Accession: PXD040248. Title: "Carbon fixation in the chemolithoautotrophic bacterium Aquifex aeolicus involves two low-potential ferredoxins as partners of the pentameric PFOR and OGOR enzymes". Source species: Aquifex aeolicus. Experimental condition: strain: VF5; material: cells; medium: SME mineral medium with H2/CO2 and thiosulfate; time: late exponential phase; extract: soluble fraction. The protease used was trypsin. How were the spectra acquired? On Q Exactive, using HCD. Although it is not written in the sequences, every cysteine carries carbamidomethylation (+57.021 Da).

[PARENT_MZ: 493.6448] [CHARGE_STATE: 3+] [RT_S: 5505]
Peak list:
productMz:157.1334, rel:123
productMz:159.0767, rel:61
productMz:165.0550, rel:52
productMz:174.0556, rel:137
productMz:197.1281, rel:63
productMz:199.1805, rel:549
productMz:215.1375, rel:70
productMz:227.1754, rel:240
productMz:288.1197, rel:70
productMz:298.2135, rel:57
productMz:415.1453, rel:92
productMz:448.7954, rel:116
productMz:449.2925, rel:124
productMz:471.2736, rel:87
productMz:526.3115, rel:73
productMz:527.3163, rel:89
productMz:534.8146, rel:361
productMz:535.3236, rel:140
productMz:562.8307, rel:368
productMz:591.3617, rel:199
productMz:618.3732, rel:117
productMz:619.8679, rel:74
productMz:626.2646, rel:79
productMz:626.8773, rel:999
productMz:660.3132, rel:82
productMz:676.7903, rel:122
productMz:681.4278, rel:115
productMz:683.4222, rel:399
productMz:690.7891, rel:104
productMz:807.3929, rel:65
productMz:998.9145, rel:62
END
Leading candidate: ILAIGDIIGRPGRK (confidence 0.90)
Modified residues: none
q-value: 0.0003
Protein match: TIGR00282 family metallophosphoesterase (aq_1794, O67663)
Location: 3-16
Taxon: Aquifex aeolicus
Precursor neutral mass: 1477.913 Da
Residues whose order the peaks leave open: G5-D6, I7-K14
Marked peaks:
y8(2+) 448.7954
y10(2+) 534.8146
y11(2+) 591.3617
y12(2+) 626.8773
y13(2+) 683.4222
b2 227.1754
b3 298.2135
y10-17(2+) 526.3115
y12-17(2+) 618.3732
a2 199.1805
y8(2+) isotope 449.2925